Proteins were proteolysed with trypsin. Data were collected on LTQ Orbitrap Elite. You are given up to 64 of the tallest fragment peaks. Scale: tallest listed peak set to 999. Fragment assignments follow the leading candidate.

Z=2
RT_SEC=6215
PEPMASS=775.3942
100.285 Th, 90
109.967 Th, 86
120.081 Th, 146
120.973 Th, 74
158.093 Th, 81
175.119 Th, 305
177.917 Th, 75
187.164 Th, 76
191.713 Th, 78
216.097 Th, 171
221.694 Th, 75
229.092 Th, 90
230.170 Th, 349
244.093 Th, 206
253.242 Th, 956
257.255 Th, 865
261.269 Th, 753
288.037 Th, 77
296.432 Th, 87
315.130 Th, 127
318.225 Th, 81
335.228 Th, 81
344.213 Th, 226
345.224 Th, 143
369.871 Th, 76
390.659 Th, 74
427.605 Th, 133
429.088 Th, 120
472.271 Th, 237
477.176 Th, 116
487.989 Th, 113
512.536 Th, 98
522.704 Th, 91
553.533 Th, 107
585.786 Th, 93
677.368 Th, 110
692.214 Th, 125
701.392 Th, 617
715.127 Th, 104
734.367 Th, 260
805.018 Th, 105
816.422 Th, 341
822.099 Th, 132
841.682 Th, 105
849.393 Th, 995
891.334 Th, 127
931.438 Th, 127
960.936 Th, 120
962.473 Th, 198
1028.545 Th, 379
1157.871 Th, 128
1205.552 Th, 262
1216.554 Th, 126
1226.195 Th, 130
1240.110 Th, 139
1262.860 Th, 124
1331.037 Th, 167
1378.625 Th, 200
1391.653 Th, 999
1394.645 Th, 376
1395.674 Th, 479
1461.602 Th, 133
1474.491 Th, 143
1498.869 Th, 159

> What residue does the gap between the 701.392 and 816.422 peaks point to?
Here the gap is 115.030, a match for aspartate (D) with its residue mass of 115.027.

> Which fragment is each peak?
175.119: y1+ +R; 345.224: y3+ +AV; 701.392: y6+ +INE; 816.422: y7+ +D; 931.438: y8+ +D; 344.213: b1+ +[TMT6plex]-N; 472.271: b2+ +Q; 734.367: b4+ +FD; 849.393: b5+ +D; 962.473: b6+ +I; 1205.552: b8+ +NE; 158.093: y1-NH3+; 315.130: NEA internal; 120.081: imm F; 230.170: whole tag

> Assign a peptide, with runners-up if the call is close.
[TMT6plex]-NQFDDINEAVR, 0.99

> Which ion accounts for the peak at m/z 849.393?
Ion: b5+. m/z: 849.393. Corresponds to the first 5 residues (NQFDD), charge 1+.

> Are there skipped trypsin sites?
The peptide contains none.

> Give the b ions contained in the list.
b1, b2, b4, b5, b6 and b8.